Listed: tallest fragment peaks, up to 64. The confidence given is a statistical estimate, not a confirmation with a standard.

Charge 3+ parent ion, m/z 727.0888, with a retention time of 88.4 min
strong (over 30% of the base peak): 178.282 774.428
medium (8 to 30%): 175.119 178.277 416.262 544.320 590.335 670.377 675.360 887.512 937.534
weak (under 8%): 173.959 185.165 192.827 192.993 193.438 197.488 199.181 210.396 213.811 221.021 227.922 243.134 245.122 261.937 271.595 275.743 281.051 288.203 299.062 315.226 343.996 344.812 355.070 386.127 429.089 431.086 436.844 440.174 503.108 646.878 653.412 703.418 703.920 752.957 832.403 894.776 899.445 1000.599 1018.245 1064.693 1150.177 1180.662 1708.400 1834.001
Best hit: LAKEEVPAVIELLVMQQIR, high
PTMs: none; Elemental formula: C98H171N25O28S; Calculated monoisotopic mass: 2178.2446 Da; Error: -0.0 ppm; Cleavages seen: 10 of 18; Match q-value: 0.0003; Order taken from the database: L1-V6, P7-V9, I10-E11
Marked peaks:
175.119 y1
288.203 y2
416.262 y3
544.320 y4
675.360 y5
774.428 y6
887.512 y7
1000.599 y8
670.377 b6
937.534 b9
590.335 b11++
646.878 b12++
703.418 b13++
752.957 b14++
703.920 b13++ isotope

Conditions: Species: Bacillus subtilis subsp. subtilis str. 168. In-cell crosslinking mass spectrometry with the cleavable crosslinker DSSO was used to map protein-protein interactions in Bacillus subtilis. For this dataset the soluble proteome of crosslinked cells was separated by protein size exclusion chromatography into pools, each digested, with crosslinked peptides enriched and fractionated by cation exchange and peptide size exclusion chromatography before LC-MS; results were used to validate AlphaFold-Multimer models. Sample details: strain: 168; material: cells, soluble proteome; treatment: in-cell crosslinking with DSSO; extract: crosslinked peptides enriched by cation exchange and size exclusion chromatography. The peptides result from digestion with trypsin. Recorded on Orbitrap Fusion Lumos.